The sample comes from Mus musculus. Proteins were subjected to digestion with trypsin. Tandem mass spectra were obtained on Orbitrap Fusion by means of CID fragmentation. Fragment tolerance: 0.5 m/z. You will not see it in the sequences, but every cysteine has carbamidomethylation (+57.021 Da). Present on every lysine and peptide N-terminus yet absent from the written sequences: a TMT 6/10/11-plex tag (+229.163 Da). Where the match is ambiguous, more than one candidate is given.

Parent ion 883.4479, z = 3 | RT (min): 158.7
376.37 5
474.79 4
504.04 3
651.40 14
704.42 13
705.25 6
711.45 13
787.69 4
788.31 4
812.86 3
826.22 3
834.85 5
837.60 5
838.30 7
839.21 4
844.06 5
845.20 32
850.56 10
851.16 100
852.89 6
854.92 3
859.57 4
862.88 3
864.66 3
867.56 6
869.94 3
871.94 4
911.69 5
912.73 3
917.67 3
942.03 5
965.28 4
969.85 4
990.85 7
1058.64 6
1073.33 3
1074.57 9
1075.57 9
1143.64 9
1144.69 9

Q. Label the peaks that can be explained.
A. 376.37 y1 +K, 651.40 y3 +M[Oxidation]Q, 837.60 y5 +SV, 704.42 y10²⁺, 711.45 b5, 911.69 b7 +SL, 1074.57 b8 +Y, 1144.69 y18-H2O²⁺, 1143.64 b9-H3PO4, 851.16 precursor-H3PO4³⁺, 912.73 b7 iso1

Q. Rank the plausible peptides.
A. LPTAVSLYS[Phospho]PTDEQSVM[Oxidation]QK [fairly confident]

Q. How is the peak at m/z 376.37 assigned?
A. At m/z 376.37: y1, corresponding to the last residue (K), charge 1+.